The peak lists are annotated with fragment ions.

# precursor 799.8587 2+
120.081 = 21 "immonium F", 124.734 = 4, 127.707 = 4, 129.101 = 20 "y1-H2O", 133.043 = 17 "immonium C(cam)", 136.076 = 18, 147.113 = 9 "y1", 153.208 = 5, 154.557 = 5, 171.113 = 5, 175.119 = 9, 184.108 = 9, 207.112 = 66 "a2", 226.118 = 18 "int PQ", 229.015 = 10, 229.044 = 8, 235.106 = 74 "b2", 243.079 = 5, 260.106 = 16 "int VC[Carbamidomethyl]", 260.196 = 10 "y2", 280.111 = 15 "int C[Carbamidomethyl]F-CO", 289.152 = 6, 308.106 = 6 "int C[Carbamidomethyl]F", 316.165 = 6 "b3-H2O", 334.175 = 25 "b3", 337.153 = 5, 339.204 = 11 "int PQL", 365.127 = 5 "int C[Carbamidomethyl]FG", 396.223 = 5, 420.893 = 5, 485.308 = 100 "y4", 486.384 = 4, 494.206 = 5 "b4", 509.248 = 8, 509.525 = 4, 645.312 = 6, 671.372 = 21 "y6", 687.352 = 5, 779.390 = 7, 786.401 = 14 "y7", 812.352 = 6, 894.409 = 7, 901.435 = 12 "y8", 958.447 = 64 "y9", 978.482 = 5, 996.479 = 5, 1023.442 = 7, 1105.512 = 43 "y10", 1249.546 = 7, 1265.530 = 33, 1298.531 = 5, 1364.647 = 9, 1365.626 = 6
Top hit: SFVC[Carbamidomethyl]FGDDGEPQLK
ID confidence: 99%
Precursor error: -3.4 ppm; From protein: Calmodulin-regulated spectrin-associated protein 2 (CAMSAP2, Q08AD1); Location: 1029-1042; Organism: Homo sapiens

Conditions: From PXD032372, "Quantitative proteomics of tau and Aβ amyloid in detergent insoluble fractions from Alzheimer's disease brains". Sampled organism(s): Homo sapiens. Conditions of this sample: material: frontal cortex; clinical group: Alzheimer's disease. Proteins were proteolysed with trypsin. Spectra were recorded on Orbitrap Eclipse using HCD fragmentation.